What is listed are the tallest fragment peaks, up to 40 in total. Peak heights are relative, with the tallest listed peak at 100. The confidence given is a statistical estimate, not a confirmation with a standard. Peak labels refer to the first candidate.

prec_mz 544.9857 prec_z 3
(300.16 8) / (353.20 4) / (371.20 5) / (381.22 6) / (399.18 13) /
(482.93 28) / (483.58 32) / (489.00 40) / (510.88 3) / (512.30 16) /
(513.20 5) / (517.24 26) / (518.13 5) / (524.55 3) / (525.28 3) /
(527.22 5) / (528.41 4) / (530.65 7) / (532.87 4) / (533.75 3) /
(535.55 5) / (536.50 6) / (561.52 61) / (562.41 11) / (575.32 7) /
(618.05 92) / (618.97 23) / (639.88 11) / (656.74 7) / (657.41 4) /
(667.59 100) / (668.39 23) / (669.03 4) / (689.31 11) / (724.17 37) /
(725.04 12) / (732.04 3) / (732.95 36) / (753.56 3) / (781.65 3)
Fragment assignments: 561.52: y11(2+); 618.05: y12(2+); 667.59: y13(2+); 724.17: y14(2+); 781.65: y15(2+); 300.16: b3; 399.18: b4; 512.30: b5; 381.22: b4-H2O; 513.20: b5 isotope
Assignment: ADIVIPIATVSGLHAR (confidence 90%)
Modified residues: none
Formula: C73H125N21O21
Mass error: -0.4 ppm
Explained intensity: 50%
Bonds covered: 5 of 15
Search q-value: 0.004
Protein: FHA domain-containing protein (KP509_08G030800, A0A8T2UCX7)
Protein positions: 114-129
Observed mass: 1631.935 Da

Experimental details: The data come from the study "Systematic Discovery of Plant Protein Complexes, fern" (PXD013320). organism=Ceratopteris richardii. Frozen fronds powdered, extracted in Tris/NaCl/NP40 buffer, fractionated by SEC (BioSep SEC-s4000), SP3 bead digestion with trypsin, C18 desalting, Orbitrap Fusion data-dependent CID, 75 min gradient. The proteins had been digested by trypsin. Instrument for these spectra: Orbitrap Fusion. Fragment masses are of low resolution, good to about 0.5 m/z.